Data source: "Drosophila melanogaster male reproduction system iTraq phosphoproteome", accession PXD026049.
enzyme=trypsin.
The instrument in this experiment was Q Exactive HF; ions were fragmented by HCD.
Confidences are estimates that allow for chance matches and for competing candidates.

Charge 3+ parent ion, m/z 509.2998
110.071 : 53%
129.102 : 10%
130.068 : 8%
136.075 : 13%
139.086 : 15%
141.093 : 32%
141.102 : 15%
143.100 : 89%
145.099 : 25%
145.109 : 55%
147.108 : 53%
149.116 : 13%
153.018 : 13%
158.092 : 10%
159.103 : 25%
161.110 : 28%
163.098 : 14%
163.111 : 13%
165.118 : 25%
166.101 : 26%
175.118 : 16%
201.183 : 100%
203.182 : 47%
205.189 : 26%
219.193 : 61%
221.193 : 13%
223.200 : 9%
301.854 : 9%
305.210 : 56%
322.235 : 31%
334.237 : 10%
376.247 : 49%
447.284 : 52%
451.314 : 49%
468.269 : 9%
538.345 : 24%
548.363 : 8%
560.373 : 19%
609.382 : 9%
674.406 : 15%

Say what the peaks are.
451.314 y1, 538.345 y2, 609.382 y3, 376.247 b1, 447.284 b2, 674.406 b4, 305.210 intact tag

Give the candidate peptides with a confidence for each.
[iTRAQ8plex]-AALNAGDASK[iTRAQ8plex] (fairly high, 90%)

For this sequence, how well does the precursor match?
Theory gives m/z 509.2980; the error is then +3.6 ppm.

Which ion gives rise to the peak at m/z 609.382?
m/z: 609.382 | Ion: y3 | Description: the last 3 residues (ASK), charge 1+

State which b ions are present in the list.
b1, b2 and b4.